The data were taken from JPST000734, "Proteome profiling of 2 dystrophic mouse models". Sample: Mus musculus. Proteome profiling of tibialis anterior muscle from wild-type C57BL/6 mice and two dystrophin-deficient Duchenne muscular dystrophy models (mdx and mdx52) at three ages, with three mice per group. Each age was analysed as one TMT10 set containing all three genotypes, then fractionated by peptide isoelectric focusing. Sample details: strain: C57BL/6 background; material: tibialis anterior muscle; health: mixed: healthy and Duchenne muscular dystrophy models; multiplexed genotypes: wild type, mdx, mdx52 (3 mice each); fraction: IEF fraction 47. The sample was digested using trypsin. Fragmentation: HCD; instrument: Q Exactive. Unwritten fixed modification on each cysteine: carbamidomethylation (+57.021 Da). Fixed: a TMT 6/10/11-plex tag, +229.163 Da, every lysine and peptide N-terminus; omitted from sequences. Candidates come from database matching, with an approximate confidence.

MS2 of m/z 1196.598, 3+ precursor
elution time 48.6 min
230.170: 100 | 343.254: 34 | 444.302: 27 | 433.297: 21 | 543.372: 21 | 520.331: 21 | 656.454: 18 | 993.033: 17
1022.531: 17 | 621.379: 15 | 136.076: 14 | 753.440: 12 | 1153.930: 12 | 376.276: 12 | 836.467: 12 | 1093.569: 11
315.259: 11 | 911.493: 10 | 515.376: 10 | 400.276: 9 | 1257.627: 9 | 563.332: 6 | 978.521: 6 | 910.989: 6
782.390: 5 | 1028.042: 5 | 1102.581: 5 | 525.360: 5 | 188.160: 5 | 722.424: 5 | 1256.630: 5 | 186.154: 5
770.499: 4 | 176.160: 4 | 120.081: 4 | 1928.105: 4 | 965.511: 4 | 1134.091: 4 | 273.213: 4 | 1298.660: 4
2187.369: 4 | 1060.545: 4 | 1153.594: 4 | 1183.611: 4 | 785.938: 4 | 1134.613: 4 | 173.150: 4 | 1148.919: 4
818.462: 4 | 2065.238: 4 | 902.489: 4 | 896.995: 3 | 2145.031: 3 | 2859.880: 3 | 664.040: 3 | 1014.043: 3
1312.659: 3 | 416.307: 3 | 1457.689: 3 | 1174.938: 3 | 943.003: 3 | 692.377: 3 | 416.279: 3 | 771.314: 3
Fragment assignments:
m/z 376.276: y1 +K
m/z 433.297: y2 +G
m/z 520.331: y3 +S
m/z 621.379: y4 +T
m/z 722.424: y5 +T
m/z 836.467: y6 +N
m/z 965.511: y7 +E
m/z 1022.531: y8 +G
m/z 1093.569: y9 +A
m/z 1256.630: y10 +Y
m/z 343.254: b1 +L
m/z 444.302: b2 +T
m/z 543.372: b3 +V
m/z 656.454: b4 +L
m/z 770.499: b5 +N
m/z 525.360: b3-H2O
m/z 315.259: a1
m/z 416.307: a2
m/z 515.376: a3
m/z 120.081: imm F
m/z 136.076: imm Y
m/z 230.170: cleaved tag
Possible sequences: {"LTVLNM(ox)MKDDEGEYAFYAGENTTSGK": 0.50, "LTVLNMM(ox)KDDEGEYAFYAGENTTSGK": 0.50}
The fragments leave the site open.
Protein match: Titin (Ttn, A2ASS6) | Measured neutral mass: 3586.772 Da